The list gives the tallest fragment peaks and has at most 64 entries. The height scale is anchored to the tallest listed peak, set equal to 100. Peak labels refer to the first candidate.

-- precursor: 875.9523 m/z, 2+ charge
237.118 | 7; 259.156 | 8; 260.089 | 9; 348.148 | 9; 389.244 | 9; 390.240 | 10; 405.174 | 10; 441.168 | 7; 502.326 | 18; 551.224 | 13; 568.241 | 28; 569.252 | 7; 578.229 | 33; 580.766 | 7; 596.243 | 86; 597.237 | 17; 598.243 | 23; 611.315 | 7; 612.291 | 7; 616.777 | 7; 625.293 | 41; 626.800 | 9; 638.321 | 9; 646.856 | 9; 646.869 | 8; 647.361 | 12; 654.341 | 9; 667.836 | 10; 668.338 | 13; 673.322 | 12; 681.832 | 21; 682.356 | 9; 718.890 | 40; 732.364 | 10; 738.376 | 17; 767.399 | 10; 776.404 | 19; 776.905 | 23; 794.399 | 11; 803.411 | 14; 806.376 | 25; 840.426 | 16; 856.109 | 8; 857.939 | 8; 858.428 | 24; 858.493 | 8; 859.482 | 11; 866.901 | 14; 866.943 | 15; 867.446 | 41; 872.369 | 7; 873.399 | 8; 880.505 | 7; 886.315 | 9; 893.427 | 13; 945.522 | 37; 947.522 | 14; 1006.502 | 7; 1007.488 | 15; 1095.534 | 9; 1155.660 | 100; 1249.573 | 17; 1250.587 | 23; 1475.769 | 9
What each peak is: 389.244 -> y(3) +IEK, 502.326 -> y(4) +L, 858.493 -> y(7) +LQD, 945.522 -> y(8) +S, 1155.660 -> y(10) +PL, 646.869 -> y(11)++ +H, 718.890 -> y(13)++ +GS, 776.404 -> y(14)++ +D, 840.426 -> y(15)++ +Q, 596.243 -> b(6), 806.376 -> b(8) +PL, 893.427 -> b(9) +S, 1006.502 -> b(10) +L, 1249.573 -> b(12) +QD, 625.293 -> b(12)++, 681.832 -> b(13)++ +L, 1475.769 -> b(14) +I, 738.376 -> b(14)++, 767.399 -> y(14)-H2O++, 441.168 -> b(5)-H2O, 578.229 -> b(6)-H2O, 616.777 -> b(12)-NH3++, 673.322 -> b(13)-NH3++, 794.399 -> b(15)-NH3++, 866.943 -> precursor-H2O++, 867.446 -> precursor-NH3++, 260.089 -> DGS internal, 654.341 -> PLSLQD internal, 776.905 -> y(14)++ M+1, 1250.587 -> b(12) M+1
Likeliest peptide: AQDGSHPLSLQDLIEK, 99%
Mods: none | Elemental formula: C75H123N21O27 | Theoretical neutral mass: 1749.8897 Da | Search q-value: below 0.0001 | From protein: Protein transport protein Sec31A (SEC31A, O94979) | Protein positions: 708-723 | Organism: Homo sapiens | Residues the ladder does not order: G4-S5, P7-L8, Q11-D12, E15-K16

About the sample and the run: The sample comes from Homo sapiens. Recorded for this sample: material: esophagogastric junction tissue. Enzyme: trypsin. Instrument = autoflex.